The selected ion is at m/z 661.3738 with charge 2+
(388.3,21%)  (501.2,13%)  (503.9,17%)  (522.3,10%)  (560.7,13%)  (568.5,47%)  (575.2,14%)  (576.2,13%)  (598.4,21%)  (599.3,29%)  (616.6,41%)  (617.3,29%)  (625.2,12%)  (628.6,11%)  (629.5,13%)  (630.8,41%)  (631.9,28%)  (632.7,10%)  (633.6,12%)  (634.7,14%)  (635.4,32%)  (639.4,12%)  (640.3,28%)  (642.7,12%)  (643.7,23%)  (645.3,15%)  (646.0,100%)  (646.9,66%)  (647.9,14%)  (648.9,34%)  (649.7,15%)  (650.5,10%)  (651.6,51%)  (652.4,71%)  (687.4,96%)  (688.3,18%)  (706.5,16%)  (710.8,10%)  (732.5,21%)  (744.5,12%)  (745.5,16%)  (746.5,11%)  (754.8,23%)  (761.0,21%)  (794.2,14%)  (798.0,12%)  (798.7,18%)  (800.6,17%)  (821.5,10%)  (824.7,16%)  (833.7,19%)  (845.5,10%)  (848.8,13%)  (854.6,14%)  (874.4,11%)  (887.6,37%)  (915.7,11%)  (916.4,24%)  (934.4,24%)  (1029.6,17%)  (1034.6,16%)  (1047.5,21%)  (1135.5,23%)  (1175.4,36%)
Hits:
* SVTFSIADIIQK | 99%
PTMs: none; Formula: C60H100N14O19; Matched intensity: 42%; Backbone bonds with an ion: 10 of 11; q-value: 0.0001; Measured neutral mass: 1320.733 Da
Peak annotations:
388.3  y3
501.2  y4
616.6  y5
687.4  y6
800.6  y7
887.6  y8
1034.6  y9
1135.5  y10
568.5  y10^2+
522.3  b5
635.4  b6
706.5  b7
821.5  b8
934.4  b9
1047.5  b10
1175.4  b11
598.4  y5-H2O
599.3  y5-NH3
916.4  b9-H2O
1029.6  b10-H2O
652.4  parent-H2O^2+

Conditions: Organisms in this study: Bathymodiolus thermophilus and Bathymodiolus azoricus. Recorded for this sample: material: gill tissue. Peptides were generated by digestion with trypsin. MS2 resolution: low (0.5 m/z tolerance).